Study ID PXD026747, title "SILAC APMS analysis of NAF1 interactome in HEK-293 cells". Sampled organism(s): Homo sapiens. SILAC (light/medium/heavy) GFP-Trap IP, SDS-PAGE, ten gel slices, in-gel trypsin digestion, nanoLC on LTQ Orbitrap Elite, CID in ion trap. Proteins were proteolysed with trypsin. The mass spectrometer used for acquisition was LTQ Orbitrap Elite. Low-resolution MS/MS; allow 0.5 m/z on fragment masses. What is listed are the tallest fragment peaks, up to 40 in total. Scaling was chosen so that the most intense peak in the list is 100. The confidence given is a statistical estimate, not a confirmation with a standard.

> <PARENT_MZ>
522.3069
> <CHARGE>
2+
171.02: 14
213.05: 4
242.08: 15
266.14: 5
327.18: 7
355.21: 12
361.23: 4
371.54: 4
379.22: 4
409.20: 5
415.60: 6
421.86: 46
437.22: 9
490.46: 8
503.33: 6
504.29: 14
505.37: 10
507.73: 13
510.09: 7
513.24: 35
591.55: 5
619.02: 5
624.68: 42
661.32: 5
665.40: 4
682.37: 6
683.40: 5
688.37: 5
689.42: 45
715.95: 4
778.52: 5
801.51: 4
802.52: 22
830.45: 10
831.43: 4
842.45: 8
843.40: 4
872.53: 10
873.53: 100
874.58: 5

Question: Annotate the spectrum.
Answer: 171.02 -> b2, 242.08 -> b3, 266.14 -> y2, 355.21 -> b4, 361.23 -> y3-H2O, 379.22 -> y3, 437.22 -> y7++, 513.24 -> p-H2O++, 665.40 -> b6, 689.42 -> y5, 778.52 -> b7, 802.52 -> y6, 873.53 -> y7, 874.58 -> y7 13C

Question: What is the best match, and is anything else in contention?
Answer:
1) AVALYFIDK(+4) - 99%

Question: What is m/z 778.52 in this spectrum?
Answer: The peak at m/z 778.52 is assigned to b7, which represents the first 7 residues (AVALYFI), charge 1+.

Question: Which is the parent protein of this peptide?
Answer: DNA topoisomerase I, mitochondrial (TOP1MT, Q969P6), residues 312 to 320 (not unique: other genes encoding it, 1).

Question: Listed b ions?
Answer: b2, b3, b4, b6 and b7.

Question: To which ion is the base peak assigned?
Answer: The peak at m/z 873.53 is assigned to y7, which represents the last 7 residues (ALYFIDK), charge 1+.